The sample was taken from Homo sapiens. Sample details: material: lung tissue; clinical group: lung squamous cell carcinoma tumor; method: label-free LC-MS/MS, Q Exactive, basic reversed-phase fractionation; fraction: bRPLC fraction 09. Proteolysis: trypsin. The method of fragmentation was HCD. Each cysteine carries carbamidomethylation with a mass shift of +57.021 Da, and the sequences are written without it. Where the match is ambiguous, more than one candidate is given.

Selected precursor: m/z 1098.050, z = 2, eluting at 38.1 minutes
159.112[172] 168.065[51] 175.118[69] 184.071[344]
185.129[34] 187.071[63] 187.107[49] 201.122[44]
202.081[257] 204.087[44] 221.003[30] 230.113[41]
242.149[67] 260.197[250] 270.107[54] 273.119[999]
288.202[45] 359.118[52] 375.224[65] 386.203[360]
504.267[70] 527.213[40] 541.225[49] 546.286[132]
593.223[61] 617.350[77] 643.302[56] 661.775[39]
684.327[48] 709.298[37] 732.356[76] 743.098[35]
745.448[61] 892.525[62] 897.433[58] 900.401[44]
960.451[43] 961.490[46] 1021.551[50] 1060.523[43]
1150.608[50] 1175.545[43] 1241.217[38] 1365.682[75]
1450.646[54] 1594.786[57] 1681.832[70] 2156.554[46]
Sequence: (carb)-SAALQSTQSQEEFKLEDLK (0.99)
Modifications: carbamylation on the N-terminus | Molecular formula: C93H151N25O36 | Monoisotopic mass: 2194.0754 Da | Intensity explained: 67% | Cleavages seen: 14 of 18 | From protein: Axin interactor, dorsalization-associated protein (AIDA, Q96BJ3) | Position in protein: 74-92 | Measured neutral mass: 2194.085 Da
Labelled peaks:
* 184.071 = b2-H2O
* 185.129 = int. AL
* 202.081 = b2
* 230.113 = int. TQ
* 242.149 = int. LQ
* 260.197 = y2
* 273.119 = b3
* 375.224 = y3
* 386.203 = b4
* 504.267 = y4
* 617.350 = y5
* 684.327 = b7-H2O
* 745.448 = y6
* 892.525 = y7
* 900.401 = b9-NH3
* 1021.551 = y8
* 1150.608 = y9
* 1365.682 = y11
* 1450.646 = b13
* 1594.786 = y13
* 1681.832 = y14